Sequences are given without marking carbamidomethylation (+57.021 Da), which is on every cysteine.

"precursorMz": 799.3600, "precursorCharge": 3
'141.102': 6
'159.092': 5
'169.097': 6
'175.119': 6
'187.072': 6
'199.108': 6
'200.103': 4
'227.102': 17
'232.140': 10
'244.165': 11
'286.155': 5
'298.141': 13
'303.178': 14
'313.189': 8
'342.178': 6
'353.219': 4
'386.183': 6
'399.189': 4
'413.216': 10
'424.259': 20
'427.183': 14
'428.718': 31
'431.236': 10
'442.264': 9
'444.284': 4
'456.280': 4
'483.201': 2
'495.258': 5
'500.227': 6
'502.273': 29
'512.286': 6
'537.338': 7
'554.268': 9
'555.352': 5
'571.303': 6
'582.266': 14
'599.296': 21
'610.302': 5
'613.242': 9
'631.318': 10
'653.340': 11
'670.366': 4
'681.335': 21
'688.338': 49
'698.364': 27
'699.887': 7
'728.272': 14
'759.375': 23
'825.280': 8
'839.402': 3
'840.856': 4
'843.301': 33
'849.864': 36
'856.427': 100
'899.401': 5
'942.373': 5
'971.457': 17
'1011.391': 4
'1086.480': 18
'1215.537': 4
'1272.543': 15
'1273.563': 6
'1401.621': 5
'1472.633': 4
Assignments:
856.427	y9+
688.338	y7+
849.864	y17++
428.718	y9++
502.273	y5+
698.364	b6+
759.375	y8+
681.335	b6-NH3+
599.296	b5+
1086.480	y11+
227.102	int. PE
971.457	y10+
1272.543	y13+
303.178	y3+
582.266	b5-NH3+
427.183	int. PEAE
298.141	int. PEA
413.216	int. AQNV
431.236	y4+
232.140	y2+
631.318	y6+
313.189	int. NVV
342.178	int. QNV
386.183	b3+
187.072	int. EG
175.119	y1+
169.097	int. PA
500.227	b4+
571.303	a5+
141.102	int. PA-CO
199.108	int. PE-CO
899.401	y18++
286.155	y3-NH3+
159.092	Imm-W
670.366	a6+
200.103	int. AQ
1215.537	y12+
1472.633	y15+
840.856	y17-H2O++
839.402	y9-NH3+
483.201	b4-NH3+
Possible sequences:
* WAQNVVPEAEGEDDPAGEAQAGR (0.90)
Modifications: none
Elemental formula: C100H150N30O39
Monoisotopic mass: 2395.0676 Da
Precursor mass error: -4.0 ppm
Bonds covered: 18 of 22
Organism: Homo sapiens
Precursor neutral mass: 2395.058 Da
Order not shown by the fragments: W1-Q3, P7-E8, A9-E10

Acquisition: Origin (species): Homo sapiens. Spectra were acquired by HCD fragmentation.